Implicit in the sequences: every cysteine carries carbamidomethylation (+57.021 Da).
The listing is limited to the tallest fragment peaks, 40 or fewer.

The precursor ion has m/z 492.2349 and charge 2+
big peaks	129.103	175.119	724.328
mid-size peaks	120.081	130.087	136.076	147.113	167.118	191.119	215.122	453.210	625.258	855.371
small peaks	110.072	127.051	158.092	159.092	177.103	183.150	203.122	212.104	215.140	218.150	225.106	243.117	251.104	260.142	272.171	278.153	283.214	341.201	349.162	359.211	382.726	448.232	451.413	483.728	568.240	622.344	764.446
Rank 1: KMVGDYDR, high
Explained intensity: 49%
Source protein: Occludin (OCLN, Q16625)
Observed mass: 982.455 Da
Stretches of unproven order: Y6-D7
Identified fragments: [(136.076, "immonium Y"), (158.092, "y1-NH3"), (175.119, "y1"), (243.117, "b2-NH3"), (260.142, "b2"), (341.201, "b3-H2O"), (359.211, "b3"), (453.210, "y3"), (483.728, "parent-NH3^2"), (568.240, "y4"), (625.258, "y5"), (724.328, "y6"), (855.371, "y7")]

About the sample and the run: The sample material stems from Homo sapiens. The protease here was trypsin. Fragmentation type: HCD.